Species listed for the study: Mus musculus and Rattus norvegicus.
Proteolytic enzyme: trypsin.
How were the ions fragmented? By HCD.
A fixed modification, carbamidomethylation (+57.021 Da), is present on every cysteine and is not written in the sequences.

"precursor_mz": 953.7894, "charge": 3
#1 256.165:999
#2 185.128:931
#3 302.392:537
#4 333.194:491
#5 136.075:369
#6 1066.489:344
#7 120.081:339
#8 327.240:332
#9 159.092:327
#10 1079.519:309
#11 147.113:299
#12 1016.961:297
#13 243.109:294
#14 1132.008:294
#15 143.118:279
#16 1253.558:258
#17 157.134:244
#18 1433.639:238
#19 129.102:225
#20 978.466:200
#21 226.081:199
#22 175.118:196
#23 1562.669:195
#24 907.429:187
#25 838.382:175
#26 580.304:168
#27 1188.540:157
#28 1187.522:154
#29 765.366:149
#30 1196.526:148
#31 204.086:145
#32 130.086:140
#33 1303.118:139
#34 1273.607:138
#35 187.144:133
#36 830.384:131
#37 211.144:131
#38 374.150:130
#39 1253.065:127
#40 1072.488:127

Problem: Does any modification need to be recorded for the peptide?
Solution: No, there is none to report.

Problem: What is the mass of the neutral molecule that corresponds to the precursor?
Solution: 2858.346 Da, from (m/z − 1.00728) × 3.

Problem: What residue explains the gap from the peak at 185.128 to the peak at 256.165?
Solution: The gap amounts to 71.037; the matching residue is alanine (A) at residue mass 71.037.

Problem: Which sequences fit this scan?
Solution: LAAVNQMVDELIECGHTAAATMAEWK (confidence 99%)

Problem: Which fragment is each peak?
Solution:
147.113: y1
333.194: y2
765.366: y6
907.429: y8
978.466: y9
1079.519: y10
1273.607: y12
1433.639: y13
1562.669: y14
838.382: y15^2
1016.961: y18^2
1066.489: y19^2
1132.008: y20^2
1253.065: y22^2
185.128: b2
256.165: b3
129.102: y1-H2O
130.086: y1-NH3
1187.522: y21-NH3^2
580.304: b6-NH3
157.134: a2
243.109: int NQ
374.150: int NQM
159.092: imm W
1253.558: y22^2 iso1

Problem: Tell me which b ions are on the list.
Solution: b2 and b3.